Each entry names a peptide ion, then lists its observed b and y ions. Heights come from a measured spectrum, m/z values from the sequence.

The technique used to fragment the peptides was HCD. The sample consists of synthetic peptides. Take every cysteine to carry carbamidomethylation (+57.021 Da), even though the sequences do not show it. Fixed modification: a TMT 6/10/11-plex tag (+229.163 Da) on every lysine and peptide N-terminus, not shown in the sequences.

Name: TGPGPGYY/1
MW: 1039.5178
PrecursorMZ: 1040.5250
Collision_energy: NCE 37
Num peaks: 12
182.081 5 y1
331.218 77 b1
345.145 15 y2
388.239 100 b2
485.292 13 b3
499.219 27 y4
542.314 56 b4
556.240 5 y5
639.366 4 b5
653.293 8 y6
696.388 16 b6
710.314 5 y7

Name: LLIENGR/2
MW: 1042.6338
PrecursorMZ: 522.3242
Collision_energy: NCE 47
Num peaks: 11
175.119 49 y1
232.140 15 y2
343.254 93 b1
346.183 48 y3
456.338 100 b2
475.226 12 y4
569.422 30 b3
588.310 11 y5
698.465 12 b4
701.394 13 y6
812.508 2 b5

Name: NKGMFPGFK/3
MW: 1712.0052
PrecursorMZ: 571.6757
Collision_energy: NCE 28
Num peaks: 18
339.213 27 y4++
344.213 3 b1
351.239 8 b2++
376.276 10 y1
379.750 6 b3++
412.747 6 y5++
445.270 39 b4++
518.804 100 b5++
567.331 7 b6++
580.366 12 y3
595.841 7 b7++
669.376 4 b8++
677.418 47 y4
685.407 5 y8++
824.487 8 y5
889.533 3 b4
1012.549 2 y7
1036.601 5 b5

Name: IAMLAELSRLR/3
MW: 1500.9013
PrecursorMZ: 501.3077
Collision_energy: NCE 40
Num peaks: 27
175.119 53 y1
222.656 2 y3++
266.172 4 y4++
288.203 13 y2
322.714 50 y5++
343.254 24 b1
387.235 4 y6++
414.291 83 b2
422.754 8 y7++
444.304 2 y3
479.296 9 y8++
531.336 10 y4
544.816 7 y9++
545.332 100 b3
580.334 28 y10++
607.860 13 b9++
644.420 8 y5
658.416 42 b4
664.402 6 b10++
729.453 21 b5
773.463 6 y6
844.500 8 y7
858.496 13 b6
957.584 4 y8
971.580 1 b7
1058.612 1 b8
1159.662 2 y10